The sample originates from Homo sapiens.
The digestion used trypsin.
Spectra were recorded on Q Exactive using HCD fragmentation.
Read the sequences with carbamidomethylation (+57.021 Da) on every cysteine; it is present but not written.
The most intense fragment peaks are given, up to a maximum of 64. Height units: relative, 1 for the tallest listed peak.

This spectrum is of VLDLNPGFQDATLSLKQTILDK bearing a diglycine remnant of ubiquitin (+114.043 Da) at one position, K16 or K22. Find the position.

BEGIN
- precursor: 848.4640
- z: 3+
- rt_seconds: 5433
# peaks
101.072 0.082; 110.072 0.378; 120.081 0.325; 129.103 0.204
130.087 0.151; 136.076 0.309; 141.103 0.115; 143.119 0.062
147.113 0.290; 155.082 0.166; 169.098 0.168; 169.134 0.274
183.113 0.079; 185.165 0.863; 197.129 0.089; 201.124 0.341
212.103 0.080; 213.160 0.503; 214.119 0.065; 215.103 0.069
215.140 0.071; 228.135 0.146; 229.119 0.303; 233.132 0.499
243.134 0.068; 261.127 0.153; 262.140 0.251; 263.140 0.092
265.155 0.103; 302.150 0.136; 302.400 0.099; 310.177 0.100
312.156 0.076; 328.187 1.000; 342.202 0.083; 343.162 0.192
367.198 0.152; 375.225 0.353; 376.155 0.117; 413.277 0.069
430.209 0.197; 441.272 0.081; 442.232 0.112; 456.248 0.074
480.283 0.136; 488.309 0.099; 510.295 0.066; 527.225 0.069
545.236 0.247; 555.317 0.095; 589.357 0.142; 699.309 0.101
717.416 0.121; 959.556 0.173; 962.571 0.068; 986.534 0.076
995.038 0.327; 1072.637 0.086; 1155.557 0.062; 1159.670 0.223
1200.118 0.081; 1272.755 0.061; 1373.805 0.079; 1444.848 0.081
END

K16 bears the modification, and the peptide is VLDLNPGFQDATLSLK(+114.04)QTILDK. Ion(s) y1+ at 147.113, y2+ at 262.140 and y3+ at 375.225: match for K16, no match for K22.

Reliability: 99%
Peak assignments:
b3+ 328.187
a2+ 185.165
b2+ 213.160
y3+ 375.225
int LS 201.124
y17++ 995.038
imm F 120.081
int LD 229.119
y1+ 147.113
y2+ 262.140
int PGFQD 545.236
y9+ 1159.670
y1-H2O+ 129.103
int PGFQ 430.209
int DLN 343.162
y7+ 959.556
int PG 155.082
y1-NH3+ 130.087
int LN 228.135
y5+ 589.357
y7++ 480.283
int PGF 302.150
y6+ 717.416
b3-H2O+ 310.177
y4+ 488.309
b5+ 555.317
int TL-H2O 197.129
y8+ 1072.637
int LDL 342.202
imm Q 101.072
b4+ 441.272
y12+ 1444.848
int NP 212.103
y11+ 1373.805
int LS-H2O 183.113
y17-NH3++ 986.534
int LDLN 456.248
int TL 215.140
a4+ 413.277
y10+ 1272.755